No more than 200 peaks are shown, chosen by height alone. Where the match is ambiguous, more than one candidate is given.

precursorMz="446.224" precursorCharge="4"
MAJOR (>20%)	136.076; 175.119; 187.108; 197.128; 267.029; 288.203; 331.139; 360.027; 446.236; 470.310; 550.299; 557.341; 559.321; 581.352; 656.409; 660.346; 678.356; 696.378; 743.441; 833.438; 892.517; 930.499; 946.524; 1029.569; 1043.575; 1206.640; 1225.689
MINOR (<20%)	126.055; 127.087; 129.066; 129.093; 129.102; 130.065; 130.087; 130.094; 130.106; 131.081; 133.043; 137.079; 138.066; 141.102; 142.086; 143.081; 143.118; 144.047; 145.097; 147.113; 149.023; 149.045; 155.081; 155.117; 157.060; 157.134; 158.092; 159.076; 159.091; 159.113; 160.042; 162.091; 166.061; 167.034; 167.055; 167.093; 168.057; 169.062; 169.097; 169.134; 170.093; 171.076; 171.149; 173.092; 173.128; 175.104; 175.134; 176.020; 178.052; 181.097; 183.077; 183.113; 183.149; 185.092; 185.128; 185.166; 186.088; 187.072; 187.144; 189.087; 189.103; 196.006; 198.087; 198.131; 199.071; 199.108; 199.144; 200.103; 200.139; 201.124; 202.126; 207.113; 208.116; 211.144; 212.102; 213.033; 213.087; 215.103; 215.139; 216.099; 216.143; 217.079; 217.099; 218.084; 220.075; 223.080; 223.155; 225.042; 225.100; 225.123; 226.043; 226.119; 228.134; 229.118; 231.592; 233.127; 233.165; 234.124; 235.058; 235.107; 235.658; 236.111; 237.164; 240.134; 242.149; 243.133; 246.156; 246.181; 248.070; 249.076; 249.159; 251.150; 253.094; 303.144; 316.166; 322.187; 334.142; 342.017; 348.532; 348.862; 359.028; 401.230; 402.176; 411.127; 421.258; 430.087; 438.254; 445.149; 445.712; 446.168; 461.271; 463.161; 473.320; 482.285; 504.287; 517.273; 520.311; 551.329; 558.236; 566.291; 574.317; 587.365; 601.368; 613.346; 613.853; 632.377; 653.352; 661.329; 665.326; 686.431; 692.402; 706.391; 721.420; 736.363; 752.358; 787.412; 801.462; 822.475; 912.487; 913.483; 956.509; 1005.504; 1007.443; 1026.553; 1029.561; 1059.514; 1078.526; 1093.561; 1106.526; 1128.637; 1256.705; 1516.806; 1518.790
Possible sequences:
* SC[Carbamidomethyl]QSIYPLHDVH[Carbamidomethyl]IR, 90%
Theoretical neutral mass: 1780.8679 Da
Explained intensity: 26%
Backbone bonds with an ion: 11 of 13
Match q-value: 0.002
From protein: Small ribosomal subunit protein eS1 (v1g242621, A7S3J7)
Taxon: Nematostella vectensis
Residues whose order the peaks leave open: S1-C2, Q3-S4
Peak identities: 175.119 -> y1+, 288.203 -> y2+, 482.285 -> y3+, 581.352 -> y4+, 696.378 -> y5+, 833.438 -> y6+, 946.524 -> y7+, 1043.575 -> y8+, 348.532 -> y8+++, 1206.640 -> y9+, 248.070 -> b2+, 463.161 -> b4+, 158.092 -> y1-NH3+, 1026.553 -> y8-NH3+, 1516.806 -> y12-H2O+, 558.236 -> b5-H2O+, 220.075 -> a2+, 133.043 -> immonium C(cam), 136.076 -> immonium Y, 137.079 -> immonium Y 13C, 249.076 -> b2+ 13C

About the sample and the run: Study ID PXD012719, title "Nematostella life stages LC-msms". Organism(s): Nematostella vectensis. Protein cleavage by trypsin. Source instrument: Q Exactive. The software merged each recognised isotope cluster into one peak at charge 1.